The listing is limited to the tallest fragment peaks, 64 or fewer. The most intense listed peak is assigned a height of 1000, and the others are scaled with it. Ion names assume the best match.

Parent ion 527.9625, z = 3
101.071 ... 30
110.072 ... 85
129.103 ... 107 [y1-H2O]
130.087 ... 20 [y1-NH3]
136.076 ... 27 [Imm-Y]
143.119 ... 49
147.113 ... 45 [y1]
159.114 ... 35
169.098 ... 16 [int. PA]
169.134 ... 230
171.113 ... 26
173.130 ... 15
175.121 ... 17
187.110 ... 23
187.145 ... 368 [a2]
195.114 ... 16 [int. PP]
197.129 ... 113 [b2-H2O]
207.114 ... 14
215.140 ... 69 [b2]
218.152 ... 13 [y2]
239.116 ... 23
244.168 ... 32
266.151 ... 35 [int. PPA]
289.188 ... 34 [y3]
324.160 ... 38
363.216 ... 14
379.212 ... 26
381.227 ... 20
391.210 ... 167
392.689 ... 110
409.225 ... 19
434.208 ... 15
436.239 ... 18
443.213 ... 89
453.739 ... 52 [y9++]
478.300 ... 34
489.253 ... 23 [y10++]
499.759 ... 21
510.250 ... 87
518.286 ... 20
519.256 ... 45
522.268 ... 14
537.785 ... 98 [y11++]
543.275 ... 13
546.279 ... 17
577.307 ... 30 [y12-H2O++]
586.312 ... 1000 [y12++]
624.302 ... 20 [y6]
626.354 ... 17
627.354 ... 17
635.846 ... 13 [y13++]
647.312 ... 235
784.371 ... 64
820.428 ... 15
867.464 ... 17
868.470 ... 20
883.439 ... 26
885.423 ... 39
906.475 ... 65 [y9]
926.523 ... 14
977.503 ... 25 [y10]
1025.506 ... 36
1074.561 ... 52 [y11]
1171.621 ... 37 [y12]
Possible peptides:
* TLPVPPAPGKGYDAAK | 99%
Modifications: none | Chemical formula: C73H116N18O21 | Matched intensity: 55% | Cleavages seen: 10 of 15 | Protein: Bacillopeptidase F (SAMN02745219_03208, A0A1M6LPT4) | Position in protein: 32-47 | Measured neutral mass: 1580.866 Da | Order taken from the database: T1-L2, P8-K10, G11-D13

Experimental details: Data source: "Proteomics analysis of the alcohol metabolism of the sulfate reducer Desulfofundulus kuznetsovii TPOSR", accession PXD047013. The sample analysed here came from Desulfofundulus sp. TPOSR. Protein digestion was performed with trypsin. Peptides were fragmented with HCD and the spectra were recorded on Orbitrap Exploris 480.